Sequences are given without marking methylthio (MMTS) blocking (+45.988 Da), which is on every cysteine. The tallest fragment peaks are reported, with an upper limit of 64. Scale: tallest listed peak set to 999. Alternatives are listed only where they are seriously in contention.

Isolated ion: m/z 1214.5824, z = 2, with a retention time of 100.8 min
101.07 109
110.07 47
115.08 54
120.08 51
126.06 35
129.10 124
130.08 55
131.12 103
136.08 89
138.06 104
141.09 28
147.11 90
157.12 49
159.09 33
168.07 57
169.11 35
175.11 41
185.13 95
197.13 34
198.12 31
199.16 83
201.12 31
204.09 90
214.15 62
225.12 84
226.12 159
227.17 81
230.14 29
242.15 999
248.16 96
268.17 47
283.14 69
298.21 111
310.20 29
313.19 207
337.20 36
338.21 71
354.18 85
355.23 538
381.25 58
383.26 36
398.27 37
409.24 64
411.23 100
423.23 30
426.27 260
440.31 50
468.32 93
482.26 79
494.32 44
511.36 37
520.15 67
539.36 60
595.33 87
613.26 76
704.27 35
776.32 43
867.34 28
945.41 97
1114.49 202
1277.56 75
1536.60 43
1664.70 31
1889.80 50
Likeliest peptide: LQIIAPQGASGDYPGCTDLAYTK, 0.90
Theoretical neutral mass: 2427.1450 Da | Bonds covered: 9 of 22 | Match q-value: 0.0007 | Protein match: glycerophosphodiester phosphodiesterase (KY290_026215, A0ABQ7UVS6) | Position in protein: 356-378 | Organism: Solanum tuberosum | Precursor neutral mass: 2427.150 Da | Order not shown by the fragments: L1-Q2, P6-Q7, G8-D12, P14-L19, A20-Y21, T22-K23
Assignments:
ion	m/z
y_2	248.16
y_4	482.26
y_10	1114.49
y_11	1277.56
y_16	1664.70
y_18	1889.80
y_18^2+	945.41
b_2	242.15
b_3	355.23
b_4	468.32
b_5	539.36
y_1-17	130.08
b_2-17	225.12
b_3-17	338.21
a_2	214.15
internal IA	185.13
internal PQG	283.14
internal APQG	354.18
internal QIIA	426.27
internal PGCTD	520.15
immonium Y	136.08

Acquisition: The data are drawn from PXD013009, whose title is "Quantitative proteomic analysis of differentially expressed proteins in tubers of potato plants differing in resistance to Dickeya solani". The material is from Solanum tuberosum. Proteins were cut into peptides with trypsin. Which instrument? Q Exactive.